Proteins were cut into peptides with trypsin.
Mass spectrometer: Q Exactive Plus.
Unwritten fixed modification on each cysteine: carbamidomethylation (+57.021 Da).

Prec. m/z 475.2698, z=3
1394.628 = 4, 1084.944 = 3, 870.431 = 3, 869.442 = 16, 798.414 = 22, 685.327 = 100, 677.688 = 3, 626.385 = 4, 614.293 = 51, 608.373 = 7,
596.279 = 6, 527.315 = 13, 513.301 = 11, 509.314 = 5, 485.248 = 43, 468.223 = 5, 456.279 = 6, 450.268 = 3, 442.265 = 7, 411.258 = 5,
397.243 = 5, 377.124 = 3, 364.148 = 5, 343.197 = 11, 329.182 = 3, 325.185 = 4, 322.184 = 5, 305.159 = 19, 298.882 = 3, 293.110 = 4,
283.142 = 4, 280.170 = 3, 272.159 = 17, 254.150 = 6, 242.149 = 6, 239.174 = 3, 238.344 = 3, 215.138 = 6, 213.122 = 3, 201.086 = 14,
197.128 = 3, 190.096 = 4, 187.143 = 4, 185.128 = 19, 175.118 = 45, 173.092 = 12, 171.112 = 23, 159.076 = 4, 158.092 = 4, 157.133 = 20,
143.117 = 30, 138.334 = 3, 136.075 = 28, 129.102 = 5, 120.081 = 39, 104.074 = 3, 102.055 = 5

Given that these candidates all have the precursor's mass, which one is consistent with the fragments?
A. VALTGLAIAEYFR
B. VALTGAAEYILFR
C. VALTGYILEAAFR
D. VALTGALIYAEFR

A

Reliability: 90%
Lower-ranked matches: VATLGLAIAEYFR, 5%
Peak identities (best match): {"102.06": "imm E", "120.08": "imm F", "136.08": "imm Y", "143.12": "a2+", "157.13": "int(AL-CO)", "158.09": "y1-NH3+", "159.08": "int(TG)", "171.11": "b2+", "173.09": "int(AE-CO)", "175.12": "y1+", "185.13": "int(AL)", "187.14": "int(LT-CO)", "197.13": "int(LT-H2O)", "201.09": "int(AE)", "215.14": "int(LT)", "242.15": "int(GLA)", "254.15": "int(LTG-H2O)", "272.16": "int(LTG)", "293.11": "int(EY)", "305.16": "y2-NH3+", "322.18": "y2+", "343.20": "int(ALTG)", "364.15": "int(AEY)", "442.27": "b5+", "468.22": "y3-NH3+", "485.25": "y3+", "596.28": "y4-H2O+", "608.37": "b7-H2O+", "614.29": "y4+", "626.39": "b7+", "685.33": "y5+", "798.41": "y6+", "869.44": "y7+"}